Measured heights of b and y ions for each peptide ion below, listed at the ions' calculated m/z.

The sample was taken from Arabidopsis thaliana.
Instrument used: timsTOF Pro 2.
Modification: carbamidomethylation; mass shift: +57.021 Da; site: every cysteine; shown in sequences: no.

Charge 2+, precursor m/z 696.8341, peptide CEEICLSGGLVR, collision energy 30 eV
290.081[892] [b2], 532.207[375] [b4], 588.346[339] [y6], 692.238[565] [b5], 701.430[494] [y7]
805.322[488] [b6], 861.461[999] [y8], 892.354[500] [b7], 974.545[220] [y9]

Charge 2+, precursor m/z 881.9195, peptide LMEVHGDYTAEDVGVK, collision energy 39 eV
374.174[999] [b3], 402.271[714] [y4], 517.298[764] [y5], 610.302[420] [b5], 667.323[646] [b6]
818.425[949] [y8], 1096.516[76] [y10], 1153.537[588] [y11], 1246.541[512] [b11], 1616.726[185] [b15]

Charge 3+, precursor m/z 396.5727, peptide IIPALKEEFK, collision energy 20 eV
481.271[999] [y8(2+)], 552.266[236] [y4], 680.361[230] [y5], 793.445[220] [y6], 864.483[274] [y7]

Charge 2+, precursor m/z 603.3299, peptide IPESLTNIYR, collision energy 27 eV
340.187[355] [b3], 427.219[864] [b4], 451.266[913] [y3], 565.309[903] [y4], 666.357[615] [y5]
779.441[567] [y6], 866.473[999] [y7], 868.477[269] [b8], 995.516[442] [y8], 1092.568[855] [y9]

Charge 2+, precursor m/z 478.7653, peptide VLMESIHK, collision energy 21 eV
484.288[548] [y4], 613.330[999] [y5], 744.371[537] [y6], 810.418[308] [b7], 857.455[514] [y7]

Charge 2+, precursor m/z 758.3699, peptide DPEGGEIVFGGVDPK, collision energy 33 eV
342.130[636] [b3], 359.193[764] [y3], 399.151[795] [b4], 572.304[999] [y6], 585.215[500] [b6]
698.299[613] [b7], 719.372[787] [y7], 797.368[522] [b8], 818.441[272] [y8], 931.525[900] [y9]
944.436[257] [b9], 1060.567[469] [y10], 1117.589[568] [y11], 1174.610[416] [y12], 1272.574[590] [b13]
1303.653[356] [y13]

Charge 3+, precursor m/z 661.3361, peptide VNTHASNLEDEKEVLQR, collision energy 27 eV
315.166[514] [b3], 416.262[576] [y3], 644.373[378] [y5], 724.337[412] [b7], 734.339[474] [b13(2+)]
765.892[638] [y13(2+)], 840.415[525] [b15(2+)], 884.945[999] [y15(2+)], 901.510[248] [y7], 1081.491[435] [b10]
1210.533[119] [b11]

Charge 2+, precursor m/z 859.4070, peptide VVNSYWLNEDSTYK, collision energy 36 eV
310.176[728] [y2], 313.187[58] [b3], 400.219[593] [b4], 411.224[947] [y3], 498.256[374] [y4]
563.282[651] [b5], 613.283[271] [y5], 742.325[999] [y6], 749.362[419] [b6], 856.368[619] [y7]
862.446[387] [b7], 969.452[503] [y8], 1155.532[799] [y9], 1220.558[329] [b10], 1318.595[496] [y10]
1405.627[354] [y11]

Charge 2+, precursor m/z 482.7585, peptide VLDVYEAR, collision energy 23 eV
246.156[999] [y2], 538.262[705] [y4], 637.330[831] [y5], 752.357[898] [y6], 865.441[697] [y7]

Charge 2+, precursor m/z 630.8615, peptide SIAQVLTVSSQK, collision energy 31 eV
400.219[999] [b4], 449.235[520] [y4], 499.287[641] [b5], 548.304[283] [y5], 649.352[520] [y6]
762.436[520] [y7], 861.504[439] [y8], 989.563[513] [y9], 1060.600[891] [y10]

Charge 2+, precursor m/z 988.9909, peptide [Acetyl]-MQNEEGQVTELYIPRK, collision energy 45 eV
400.267[976] [y3], 416.160[825] [b3], 513.351[916] [y4], 545.202[833] [b4], 674.245[500] [b5]
676.414[878] [y5], 731.266[325] [b6], 789.498[855] [y6], 859.325[848] [b7], 918.541[999] [y7]
958.393[734] [b8], 1019.588[840] [y8], 1059.441[613] [b9], 1118.657[439] [y9], 1188.484[477] [b10]
1301.568[500] [b11], 1303.737[318] [y11]